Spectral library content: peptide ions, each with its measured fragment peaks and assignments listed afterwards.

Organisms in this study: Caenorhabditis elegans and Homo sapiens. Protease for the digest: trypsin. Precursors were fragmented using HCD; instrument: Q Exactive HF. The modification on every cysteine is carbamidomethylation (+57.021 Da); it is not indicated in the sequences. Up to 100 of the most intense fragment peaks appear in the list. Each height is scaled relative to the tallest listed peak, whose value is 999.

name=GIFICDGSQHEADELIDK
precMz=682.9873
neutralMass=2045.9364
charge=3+
mz           intensity    label
======================================
1616.6791    42           y(14)
1502.6053    68
1470.5822    48
1456.6377    63           y(13)
1389.5344    46
1355.5481    141
1341.6241    68           y(12)
1242.4733    174
1195.5227    48
1164.6202    85
1129.3853    141
1082.4292    43
1080.4937    46
1069.5233    178          y(9)
1033.5527    57
1000.3342    89
969.3465     47
967.4069     51
963.4725     45
951.4572     70
939.4133     91
938.9231     103          y(16)++
932.4584     182          y(8)
923.4229     52
921.4745     58
920.4831     154
877.4561     56
865.3917     214          y(15)++
821.4427     48
814.2828     62
808.8479     704          y(14)++
808.3794     48
803.4175     145          y(7)
800.3362     180          y(14)-NH3++
799.8397     93           y(14)-H2O++
773.4160     81
748.4234     140
732.3734     68           y(6)
728.8317     167          y(13)++
695.2942     59
685.2308     59
671.3176     264          y(12)++
644.3699     50
621.7396     60
617.3544     132          y(5)
600.8273     57
565.1970     88
564.2930     57
563.2908     50
535.2641     79           y(9)++
488.3128     93           y(4)
487.2531     75
439.2185     66
412.2196     160
375.2258     189          y(3)
333.0871     81           int(CDG)
332.1439     50
318.1813     391          b(3)
314.1362     98
310.2128     42
288.2021     50
288.1561     56
276.0652     115          int(CD)
273.1600     154
272.1242     68
270.1451     97
262.1397     715          y(2)
261.1590     185          int(IF)
258.1453     57
244.1296     109          y(2)-H2O
243.1331     91           int(EL)
233.1650     801          int(IF-CO)
229.1182     58           int(ID)
227.1016     82
226.1185     113
215.1391     78           int(EL-CO)
213.0869     64
211.1440     48
203.1025     60
201.1239     198          int(ID-CO)
199.1805     49
199.1076     68
197.1288     91
187.1445     49
187.1079     50
185.1648     48
185.1284     113
185.0921     125
183.1493     77
175.1201     157
173.1287     388
171.1128     325          b(2)
169.1332     57
169.0967     44
159.0919     57
159.0763     49
157.1338     153
147.1130     384          y(1)
144.1019     76
143.1181     999          a(2)
$$$$
Confidence in the match: near certain, 99%

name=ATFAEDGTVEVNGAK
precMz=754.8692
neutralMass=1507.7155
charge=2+
mz           intensity    label
======================================
1336.6350    34           y(13)
1189.5725    229          y(12)
1118.5322    231          y(11)
1100.5237    65           y(11)-H2O
1075.4807    42
1074.4568    63
989.4921     272          y(10)
972.4700     34           y(10)-NH3
971.4851     38           y(10)-H2O
939.4311     50
874.4699     220          y(9)
817.4479     63           y(8)
736.3525     34
727.3020     35
726.3111     105
716.3946     138          y(7)
702.2911     32
661.1065     28
617.3314     185          y(6)
599.3270     28
589.2825     28
505.2461     38
502.2234     37           b(5)-H2O
489.2596     50
488.2863     167          y(5)
484.2048     43
471.2647     28           y(5)-NH3
463.1825     49           int(FAED)
397.2124     35
391.1984     80           b(4)
389.2141     246          y(4)
385.1361     35
373.1825     29           b(4)-H2O
372.1883     52           y(4)-NH3
355.1623     61
353.1480     32
348.1567     70           int(FAE)
343.1072     29
327.1667     32
320.1601     142          b(3)
316.1133     33           int(AED)
312.0500     35
304.1280     46
302.7244     61
302.1505     506          b(3)-H2O
291.1665     31
275.1724     76           y(3)
274.1562     29
272.1725     49
272.1277     32
267.1102     29
258.1460     32           y(3)-NH3
257.1296     35
256.1310     39
251.1509     29
249.1236     76           int(TF)
247.1103     49
245.0771     42           int(ED)
244.1659     52
244.0934     49
243.1096     31           int(NGA)
240.1348     44
228.1346     31
227.1044     27
226.1189     29
221.1292     72           int(TF-CO)
219.1136     254          int(FA)
217.0822     31           int(ED-CO)
215.1391     36
201.1238     62           y(2)-NH3
201.0873     102          int(AE)
200.1398     36           y(2)-H2O
199.1812     43
197.1291     37
191.1181     173          int(FA-CO)
185.0917     35
183.1130     30
183.0766     45           int(AE-H2O)
175.1198     137
173.1281     52
173.0924     207          b(2)
171.0766     32
169.1330     49
159.0771     28           int(GT)
157.0969     44
155.0817     92           b(2)-H2O
152.0570     76
147.1131     178          y(1)
145.0974     91           a(2)
143.0818     34
136.0762     130
136.0626     57
133.0433     136
130.0865     74           y(1)-NH3
129.1023     196          y(1)-H2O
127.0870     38
120.0811     999          immonium F
115.0868     27
112.0511     48
110.0717     170
$$$$
Confidence in the match: near certain, 99%

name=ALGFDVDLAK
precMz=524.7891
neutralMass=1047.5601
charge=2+
mz           intensity    label
======================================
900.5180     15
864.4435     128          y(8)
807.4278     17           y(7)
798.4076     14
787.4308     99
749.3929     30
691.3853     14
672.4013     31
660.3586     50           y(6)
650.3254     31
647.3027     18
619.3134     18
593.3053     13
557.3754     38
548.2343     14
545.3295     31           y(5)
534.2188     24
522.2603     41
456.2965     64
446.2601     42           y(4)
443.2141     22           int(DVDL)
345.2245     16
331.2346     48           y(3)
330.1295     58           int(DVD)
320.1242     39           int(GFD)
310.1765     45
300.1570     26           int(DLA)
294.1552     44
286.1416     15
274.1870     47
274.1190     24
267.1084     19
263.1028     23           int(FD)
261.1599     20
251.1493     14
247.1108     28
244.1655     14
244.0931     23
242.1501     30           b(3)
235.1092     14           int(FD-CO)
233.1649     142
229.1178     41           int(DL)
228.6502     32
228.1349     14
223.1557     14
218.1505     71           y(2)
215.1388     16
215.1027     15           int(DV)
213.1595     27
213.0871     27
211.1446     19
207.1132     19
205.0978     33           int(GF)
201.1230     74           y(2)-NH3
201.0882     44
200.1392     23           y(2)-H2O
199.1798     25
197.1278     18
195.0882     18
187.1078     59           int(DV-CO)
187.0888     16
185.1650     74
185.1286     170          b(2)
183.1490     20
183.1125     48
177.1026     62           int(GF-CO)
175.1190     127
173.0925     44
171.1129     97           int(LG)
169.1337     28
169.0972     43
159.0910     16
158.0924     17
157.1337     548          a(2)
157.1114     13
157.0615     18
147.1129     143          y(1)
143.1180     89           int(LG-CO)
143.0451     15
141.1025     43
136.0758     84
132.0813     15
130.0863     65           y(1)-NH3
130.0652     19
129.1026     120          y(1)-H2O
129.0659     23
120.0811     507          immonium F
112.0864     15
110.0716     173
104.0533     15
102.0554     80
101.0715     63
88.0397      22           immonium D
87.0558      23
86.1019      13
86.0970      999          immonium L/I
84.0815      76           immonium K-NH3
84.0450      67
74.0607      23
73.0848      20
$$$$
Confidence in the match: near certain, 99%

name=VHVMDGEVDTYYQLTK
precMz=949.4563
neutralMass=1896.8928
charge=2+
mz           intensity    label
======================================
1661.7792    87           y(14)
1562.7102    122          y(13)
1508.7314    24
1498.7563    32
1431.6714    63           y(12)
1410.6189    19
1316.6300    89           y(11)
1259.6177    24           y(10)
1246.5243    43           b(11)
1228.5320    21           b(11)-H2O
1147.4601    19
1130.5634    33           y(9)
1083.4734    23           b(10)
1065.4669    27           b(10)-H2O
1031.4994    41           y(8)
1013.5203    25
1010.4062    18
982.4445     23           b(9)
916.4703     59           y(7)
910.3948     19
899.9181     50           y(15)++
867.4103     33           b(8)
815.4277     32           y(6)
768.3410     67           b(7)
669.2593     18
652.3627     102          y(5)
628.3536     19
626.3322     24
621.2515     16
582.2692     42           b(5)
556.2368     19           int(TYYQ)
552.7921     20
543.2878     31
542.2391     25           b(10)++
536.3019     16
525.2698     15
519.2832     34
489.3038     51           y(4)
483.2021     34           int(HVMD)
472.2779     39           y(4)-NH3
471.2899     22           y(4)-H2O
467.2455     27           b(4)
404.2505     31
401.1665     19           int(DGEV)
380.1446     17           int(DTY)
371.1923     25
361.2443     68           y(3)
350.1649     23
336.2027     459          b(3)
336.1570     31
318.1887     33           b(3)-H2O
312.0468     23
302.7294     18
302.6977     19
302.0998     17           int(DGE)
292.1299     56           int(YQ)
288.1548     15
284.1239     30
270.1089     20
268.1303     14
262.0866     15
258.1077     18
249.1223     15
248.1616     67           y(2)
244.1647     33
242.1492     27           int(QL)
237.1626     31
237.1554     18
237.1347     999          b(2)
237.1062     20
230.1487     28           y(2)-H2O
220.1083     241
215.1392     19           int(LT)
215.1034     24           int(VD)
209.1400     217          a(2)
203.1202     16
201.1231     23
193.1430     13
187.1085     18           int(VD-CO)
187.0709     14           int(GE)
183.1129     17
181.0977     29
175.1187     46
173.1282     13
169.0968     22
166.0615     257
164.1182     43
152.0570     22
147.1127     83           y(1)
138.0664     14
138.0548     16
136.0758     180          immonium Y
136.0645     20
$$$$
Confidence in the match: near certain, 99%

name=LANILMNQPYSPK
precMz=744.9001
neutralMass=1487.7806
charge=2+
mz           intensity    label
======================================
1304.6571    51           y(11)
1247.4829    170
1190.6309    92           y(10)
1087.4893    93
1086.4669    151
1077.5416    487          y(9)
1069.4379    60
1017.5373    88
1001.5661    51
964.4553     405          y(8)
958.4086     379
857.3603     330
833.4156     190          y(7)
817.4344     60
816.4179     66
789.4331     113
710.2932     314
702.3481     106          y(6)-NH3
611.2248     390
592.3249     84
591.3142     592          y(5)
525.3383     51           b(5)
487.2342     85           int(LMNQ)
480.3167     55
448.1595     210
412.2559     195          b(4)
403.1649     68
391.1328     67
390.2106     73
384.2607     251          a(4)
375.1675     52
374.1494     93           int(MNQ)
373.1185     58
372.1894     78
367.2355     153
348.1541     107          int(PYS)
341.2205     110          int(NIL)
331.1979     232          y(3)
313.1877     57           y(3)-H2O
299.1714     999          b(3)
290.0799     158
271.1761     52           a(3)
260.1959     54
258.1447     60
256.1288     52
254.1500     100
249.1230     59
247.1101     87
244.1652     386          y(2)
244.1294     168
243.1098     97
242.1502     291
240.1338     58
231.0966     72
230.1132     51
229.0996     62
228.1343     181
227.1767     87
226.1553     101          y(2)-H2O
213.1602     97
213.0867     54
212.1024     53
202.0825     124
201.1233     115
201.1050     59
200.1396     459
199.1806     83
197.1289     111
187.1438     51
187.1075     75
186.0877     165
185.1651     109
185.1287     440          b(2)
185.0921     74
183.1487     56
183.1132     116
179.0484     104
175.1193     273
173.1280     52
173.0924     182
171.1129     175
169.1339     78
169.0977     133
159.0914     70
158.0925     59
157.1335     256          a(2)
153.1021     65
147.1128     292          y(1)
145.0972     113
143.1180     160
141.1023     99
136.0757     273          immonium Y
134.0273     123
133.0652     161
130.0866     168          y(1)-NH3
130.0652     51
129.1026     242          y(1)-H2O
129.0659     58
120.0811     265
110.0717     244
$$$$
Confidence in the match: near certain, 99%

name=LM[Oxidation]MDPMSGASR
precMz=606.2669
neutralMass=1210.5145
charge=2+
mz           intensity    label
======================================
1038.5432    43
1027.3711    47
964.3565     37
963.3657     168
960.4130     50
951.4014     268          y(9)
877.3770     128
827.4379     40
820.3629     123          y(8)
776.3358     66
751.4347     54
705.3360     999          y(7)
688.3113     45           y(7)-NH3
680.3968     44
608.2795     35           y(6)
604.2852     134
588.2369     87
574.2690     72           precursor-CH4SO++
565.2427     34
556.2327     34
510.2943     37
507.1933     40           b(4)
488.2349     29
477.2444     71           y(5)
444.0966     35
443.1971     42           b(4)-CH4SO
418.2028     72
414.2233     37
411.2282     84
394.1105     77           int(M[Oxidation]MD)
390.2083     46           y(4)
353.1690     48           y(7)++
334.1231     34
330.1283     139
312.1139     41
310.1755     36
288.1185     76
279.0824     74
270.1098     38
261.1268     353          b(2)
253.0968     177
251.1016     28
249.1626     33
248.1379     56
244.1650     122
244.1003     132
243.0954     77
233.1315     31           a(2)
231.1125     38
230.1289     39
229.1190     41
227.1750     44
217.0818     40
215.1395     30
203.1213     41
203.0853     57
201.1232     108
199.1806     142
197.1285     141          b(2)-CH4SO
197.0905     29
186.0878     37
185.1285     60
183.1128     33
180.1020     705
180.0639     29
175.1191     256          y(1)
173.1289     64
173.0923     164
171.1131     58
170.0601     116
169.1337     128
169.0972     36
159.0914     302
159.0769     34
158.0920     49           y(1)-NH3
157.1337     293
152.0565     48
149.0709     28
147.1130     186
145.0973     303
143.1178     63
143.0814     51
136.0756     202
136.0619     51
132.0804     40
130.0867     78
130.0649     68
129.1027     165
129.0660     33
127.0869     33
120.0810     155
115.0866     42
112.0872     32           immonium R-NH3
110.0717     180
104.0531     35           immonium M
102.0555     38
101.0716     82
86.0971      730          immonium L/I
84.0813      87
84.0451      69
$$$$
Confidence in the match: near certain, 99%